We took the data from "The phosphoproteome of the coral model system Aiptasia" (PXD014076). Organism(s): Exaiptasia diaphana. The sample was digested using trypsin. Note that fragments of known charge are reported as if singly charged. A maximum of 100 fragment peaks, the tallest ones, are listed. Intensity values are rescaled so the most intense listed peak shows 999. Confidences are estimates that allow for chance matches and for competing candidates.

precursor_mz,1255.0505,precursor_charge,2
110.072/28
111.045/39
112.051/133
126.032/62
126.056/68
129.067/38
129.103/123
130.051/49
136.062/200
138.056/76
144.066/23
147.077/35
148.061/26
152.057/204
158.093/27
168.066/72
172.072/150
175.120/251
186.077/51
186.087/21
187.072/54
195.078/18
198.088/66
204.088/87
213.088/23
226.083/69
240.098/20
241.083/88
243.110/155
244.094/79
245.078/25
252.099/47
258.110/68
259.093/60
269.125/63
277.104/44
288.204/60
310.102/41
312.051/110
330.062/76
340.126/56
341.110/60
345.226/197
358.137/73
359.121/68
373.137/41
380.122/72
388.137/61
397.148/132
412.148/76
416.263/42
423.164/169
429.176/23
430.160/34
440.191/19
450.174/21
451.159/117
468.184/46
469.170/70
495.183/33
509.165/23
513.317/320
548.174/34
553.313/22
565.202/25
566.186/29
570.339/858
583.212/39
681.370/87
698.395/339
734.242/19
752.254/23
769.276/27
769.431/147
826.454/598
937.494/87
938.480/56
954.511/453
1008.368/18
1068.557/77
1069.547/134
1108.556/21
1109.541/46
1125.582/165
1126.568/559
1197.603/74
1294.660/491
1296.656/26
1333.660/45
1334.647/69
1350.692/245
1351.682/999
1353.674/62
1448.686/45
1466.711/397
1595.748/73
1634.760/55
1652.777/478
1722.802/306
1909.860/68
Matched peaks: 175.120 y1 +R; 288.204 y2 +L; 345.226 y3 +G; 416.263 y4 +A; 513.317 y5 +P; 570.339 y6 +G; 698.395 y7 +Q; 769.431 y8 +A; 826.454 y9 +G; 954.511 y10 +Q; 1069.547 y11 +N[Deamidated]; 1126.568 y12 +G; 1197.603 y13 +A; 1294.660 y14 +P; 1351.682 y15 +G; 1466.711 y16 +D; 1595.748 y17 +E; 1652.777 y18 +G; 1909.860 y21 +GEA; 172.072 b2 +NG; 243.110 b3 +A; 158.093 y1-NH3; 553.313 y6-NH3; 681.370 y7-NH3; 937.494 y10-NH3; 1109.541 y12-NH3; 1334.647 y15-NH3; 1448.686 y16-H2O; 1634.760 y18-H2O; 226.083 b3-NH3; 340.126 b4-NH3; 397.148 b5-NH3; 468.184 b6-NH3; 583.212 b7-NH3; 769.276 b9-NH3; 129.067 int GA; 186.087 int AN; 187.072 int AD; 240.098 int GEA-H2O; 244.094 int N[Deamidated]Q; 245.078 int ED; 258.110 int GEA; 358.137 int NGAD; 359.121 int GEDG; 373.137 int ADGE
Best candidate: NGANGADGEAGEDGPAGN[Deamidated]QGAQGPAGLR, fairly high, 95%
Molecular formula: C98H153N35O43
Monoisotopic mass: 2508.0861 Da
Share of listed intensity explained: 68%
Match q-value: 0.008
Precursor neutral mass: 2508.086 Da
Stretches of unproven order: N1-G2, N4-D7, G8-A10